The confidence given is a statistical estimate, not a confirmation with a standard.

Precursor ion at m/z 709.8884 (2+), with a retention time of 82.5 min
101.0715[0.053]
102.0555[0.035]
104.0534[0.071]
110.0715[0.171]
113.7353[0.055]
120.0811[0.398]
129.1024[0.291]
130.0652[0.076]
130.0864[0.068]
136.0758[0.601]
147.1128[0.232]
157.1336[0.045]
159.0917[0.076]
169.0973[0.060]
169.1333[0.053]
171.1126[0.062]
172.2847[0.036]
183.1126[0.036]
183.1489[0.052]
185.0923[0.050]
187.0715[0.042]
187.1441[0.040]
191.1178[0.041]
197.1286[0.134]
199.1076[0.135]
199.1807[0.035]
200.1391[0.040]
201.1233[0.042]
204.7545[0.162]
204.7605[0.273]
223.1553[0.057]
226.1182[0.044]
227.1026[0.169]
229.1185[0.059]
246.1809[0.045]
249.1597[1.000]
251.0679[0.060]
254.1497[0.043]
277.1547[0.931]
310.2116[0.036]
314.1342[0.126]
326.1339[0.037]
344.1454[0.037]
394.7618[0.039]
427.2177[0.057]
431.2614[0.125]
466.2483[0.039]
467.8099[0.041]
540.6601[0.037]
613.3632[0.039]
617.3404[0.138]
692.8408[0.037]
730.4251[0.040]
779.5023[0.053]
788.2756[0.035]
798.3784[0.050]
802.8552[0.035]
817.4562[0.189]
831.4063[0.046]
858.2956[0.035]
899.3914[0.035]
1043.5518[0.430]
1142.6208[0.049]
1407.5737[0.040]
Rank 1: LYVPESLWGQVK, 99%
Elemental formula: C68H103N15O18
Theoretical neutral mass: 1417.7606 Da
Explained intensity: 66%
Backbone bonds with an ion: 8 of 11
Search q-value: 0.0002
Annotation:
m/z 101.0715: imm Q
m/z 102.0555: imm E
m/z 129.1024: y1-H2O
m/z 130.0864: y1-NH3
m/z 136.0758: imm Y
m/z 147.1128: y1
m/z 159.0917: imm W
m/z 169.1333: VP-CO internal
m/z 183.1126: SL-H2O internal
m/z 197.1286: VP internal
m/z 199.1076: PE-CO internal
m/z 201.1233: SL internal
m/z 227.1026: PE internal
m/z 246.1809: y2
m/z 249.1597: a2
m/z 277.1547: b2
m/z 314.1342: PES internal
m/z 427.2177: PESL internal
m/z 431.2614: y4
m/z 617.3404: y5
m/z 730.4251: y6
m/z 817.4562: y7
m/z 1043.5518: y9
m/z 1142.6208: y10

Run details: Cleaved with trypsin. The experiment used Q Exactive as its mass spectrometer.